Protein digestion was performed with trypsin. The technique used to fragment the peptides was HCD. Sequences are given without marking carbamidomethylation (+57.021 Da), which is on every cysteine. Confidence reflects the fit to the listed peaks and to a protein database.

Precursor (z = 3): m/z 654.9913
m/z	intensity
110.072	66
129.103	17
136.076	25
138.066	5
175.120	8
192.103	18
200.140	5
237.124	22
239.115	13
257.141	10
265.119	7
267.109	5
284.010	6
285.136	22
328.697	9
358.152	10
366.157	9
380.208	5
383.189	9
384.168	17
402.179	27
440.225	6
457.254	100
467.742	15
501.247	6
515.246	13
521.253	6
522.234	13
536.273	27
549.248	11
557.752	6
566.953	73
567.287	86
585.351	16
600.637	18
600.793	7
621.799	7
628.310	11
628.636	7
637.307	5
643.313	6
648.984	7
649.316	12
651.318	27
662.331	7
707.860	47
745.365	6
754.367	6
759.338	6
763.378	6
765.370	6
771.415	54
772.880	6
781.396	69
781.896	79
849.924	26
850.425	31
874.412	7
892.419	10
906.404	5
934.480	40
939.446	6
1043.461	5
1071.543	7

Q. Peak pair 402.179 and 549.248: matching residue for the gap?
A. The match is phenylalanine (F): gap 147.069, residue mass 147.068.

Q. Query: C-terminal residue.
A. Arginine (R).

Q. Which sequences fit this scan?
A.
1. YTHFLTQ[+0.9840]HYDAKPQGR (firm)

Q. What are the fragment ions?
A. imm. H = 110.072, imm. Y = 136.076, y1 = 175.120, internal-AK = 200.140, a2 = 237.124, internal-TH = 239.115, internal-HF-CO = 257.141, b2 = 265.119, internal-Q[+0.9840]H = 267.109, internal-HF = 285.136, y6++ = 328.697, b3-H2O = 384.168, b3 = 402.179, y4-NH3 = 440.225, y4 = 457.254, y8++ = 467.742, b8++ = 515.246, a4 = 521.253, y9++ = 536.273, b4 = 549.248, y14+++ = 566.953, y14+++ isotope = 567.287, y5 = 585.351, y15+++ = 600.637, y10++ = 600.793, precursor-H2O+++ = 648.984, precursor-NH3+++ = 649.316, y11++ = 651.318, b5 = 662.331, y12++ = 707.860, b6-H2O = 745.365, b6 = 763.378, y7 = 771.415, y13-NH3++ = 772.880, y13++ = 781.396, y13++ isotope = 781.896, y14++ = 849.924, y14++ isotope = 850.425, b7-H2O = 874.412, b7 = 892.419, y8 = 934.480, y9 = 1071.543